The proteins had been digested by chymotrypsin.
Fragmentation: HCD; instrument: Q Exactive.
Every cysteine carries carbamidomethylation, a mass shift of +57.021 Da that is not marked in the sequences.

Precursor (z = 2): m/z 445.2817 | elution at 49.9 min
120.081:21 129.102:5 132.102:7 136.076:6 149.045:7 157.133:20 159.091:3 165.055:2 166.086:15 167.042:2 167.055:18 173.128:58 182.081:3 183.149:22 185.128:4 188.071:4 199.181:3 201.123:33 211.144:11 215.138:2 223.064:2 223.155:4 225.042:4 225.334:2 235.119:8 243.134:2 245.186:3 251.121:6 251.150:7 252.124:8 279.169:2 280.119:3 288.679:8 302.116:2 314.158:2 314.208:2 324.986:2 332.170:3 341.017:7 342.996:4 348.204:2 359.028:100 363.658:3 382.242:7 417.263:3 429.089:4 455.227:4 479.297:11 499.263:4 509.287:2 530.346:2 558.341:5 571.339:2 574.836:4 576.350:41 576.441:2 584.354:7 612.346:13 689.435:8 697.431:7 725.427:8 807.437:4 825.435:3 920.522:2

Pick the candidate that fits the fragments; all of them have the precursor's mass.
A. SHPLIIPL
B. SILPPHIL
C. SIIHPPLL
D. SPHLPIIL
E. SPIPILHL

Option B: SILPPHIL.

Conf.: probable, 90%
Interpreted peaks: a2 at 173.128, y5 at 576.350, b2 at 201.123, y4 at 479.297, y5++ at 288.679, y6 at 689.435, y1 at 132.102, y3 at 382.242, internal PPH at 332.170, y2 at 245.186, internal PHI at 348.204, b3 at 314.208